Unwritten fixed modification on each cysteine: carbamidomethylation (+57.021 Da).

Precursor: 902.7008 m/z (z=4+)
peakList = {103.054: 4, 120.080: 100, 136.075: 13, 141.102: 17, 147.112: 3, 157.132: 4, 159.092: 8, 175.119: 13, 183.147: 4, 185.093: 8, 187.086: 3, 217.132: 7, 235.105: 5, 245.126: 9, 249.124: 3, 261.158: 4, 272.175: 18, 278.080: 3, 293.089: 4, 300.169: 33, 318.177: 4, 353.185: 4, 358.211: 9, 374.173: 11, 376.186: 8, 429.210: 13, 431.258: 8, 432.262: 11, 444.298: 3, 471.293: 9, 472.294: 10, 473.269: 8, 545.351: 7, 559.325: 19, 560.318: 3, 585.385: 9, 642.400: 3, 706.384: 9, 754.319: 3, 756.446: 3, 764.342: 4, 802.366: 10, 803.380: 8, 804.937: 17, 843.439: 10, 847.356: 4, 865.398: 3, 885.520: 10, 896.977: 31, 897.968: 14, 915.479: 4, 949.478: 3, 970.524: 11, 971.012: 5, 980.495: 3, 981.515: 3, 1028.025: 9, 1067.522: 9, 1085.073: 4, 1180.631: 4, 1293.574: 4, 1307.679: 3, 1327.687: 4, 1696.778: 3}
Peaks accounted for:
- y1 +R, 175.119
- y5, 559.325
- y6 +F, 706.384
- y7 +H, 843.439
- y8 +H, 980.495
- y9 +S, 1067.522
- y10 +L, 1180.631
- y11 +F, 1327.687
- b2 +IW, 300.169
- b3 +E, 429.210
- b6 +PFE, 802.366
- b7 +L, 915.479
- y2-NH3, 245.126
- y3-NH3, 358.211
- a2, 272.175
- int(PS), 185.093
- int(TF), 249.124
- int(FL), 261.158
- int(FLD), 376.186
- imm. F, 120.080
- imm. W, 159.092
Putative peptide: IWEPFELM(+15.99)NTFLDFPSPSLFLSHHFPSLSR - strong
Calculated monoisotopic mass: 3606.7646 Da; Mass error: +2.6 ppm; Intensity explained: 50%; Backbone bonds with an ion: 12 of 29; Precursor neutral mass: 3606.774 Da; Residues the ladder does not order: I1-W2, P4-E6, M8-L19, P26-S29

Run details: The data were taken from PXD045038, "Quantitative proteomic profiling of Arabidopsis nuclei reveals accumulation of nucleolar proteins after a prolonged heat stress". Species sampled: Arabidopsis thaliana. Sample conditions: strain: Col-0; material: seedling nuclei; time: 15-day-old seedlings; medium: MS medium with 1% sucrose; extract: nuclear protein extract. Protease used: trypsin. The experiment used Q Exactive Plus as its mass spectrometer.